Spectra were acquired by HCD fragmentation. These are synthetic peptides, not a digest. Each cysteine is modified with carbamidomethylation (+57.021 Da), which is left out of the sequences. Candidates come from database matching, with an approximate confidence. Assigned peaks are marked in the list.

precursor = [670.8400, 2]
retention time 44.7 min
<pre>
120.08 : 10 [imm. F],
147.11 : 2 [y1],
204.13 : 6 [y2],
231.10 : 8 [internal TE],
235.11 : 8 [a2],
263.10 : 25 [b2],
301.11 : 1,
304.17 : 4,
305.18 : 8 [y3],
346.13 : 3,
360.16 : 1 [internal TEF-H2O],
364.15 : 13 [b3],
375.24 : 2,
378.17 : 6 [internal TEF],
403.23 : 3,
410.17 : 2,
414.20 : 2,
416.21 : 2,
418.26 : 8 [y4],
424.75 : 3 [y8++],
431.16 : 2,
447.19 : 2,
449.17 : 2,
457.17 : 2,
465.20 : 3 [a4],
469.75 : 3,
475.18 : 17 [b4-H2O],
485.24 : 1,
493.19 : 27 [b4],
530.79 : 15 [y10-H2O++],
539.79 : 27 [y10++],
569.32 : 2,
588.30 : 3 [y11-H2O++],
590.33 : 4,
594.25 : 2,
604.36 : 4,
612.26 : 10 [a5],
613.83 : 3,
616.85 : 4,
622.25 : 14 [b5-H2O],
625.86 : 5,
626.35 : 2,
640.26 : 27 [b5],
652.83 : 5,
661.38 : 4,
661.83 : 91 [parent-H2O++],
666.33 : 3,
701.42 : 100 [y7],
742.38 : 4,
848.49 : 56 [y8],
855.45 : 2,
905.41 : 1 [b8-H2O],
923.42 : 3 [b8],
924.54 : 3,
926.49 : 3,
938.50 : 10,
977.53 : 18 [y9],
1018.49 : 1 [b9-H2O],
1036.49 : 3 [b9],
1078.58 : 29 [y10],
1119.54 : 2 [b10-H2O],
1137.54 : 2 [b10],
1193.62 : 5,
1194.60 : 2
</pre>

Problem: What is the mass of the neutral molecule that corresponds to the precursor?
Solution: M = (m/z − 1.00728) × 2 = 1339.665 Da.

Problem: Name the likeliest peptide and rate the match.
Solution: {"FDTEFPSVLTGK": "99%"}

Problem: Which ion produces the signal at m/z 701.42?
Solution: m/z 701.42 is due to y7, that is, the last 7 residues (PSVLTGK), charge 1+.

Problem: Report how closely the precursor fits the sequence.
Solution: We calculate m/z 670.8403, so the error is -0.4 ppm.

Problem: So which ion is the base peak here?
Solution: The peak at m/z 701.42 is y7: the last 7 residues (PSVLTGK), charge 1+.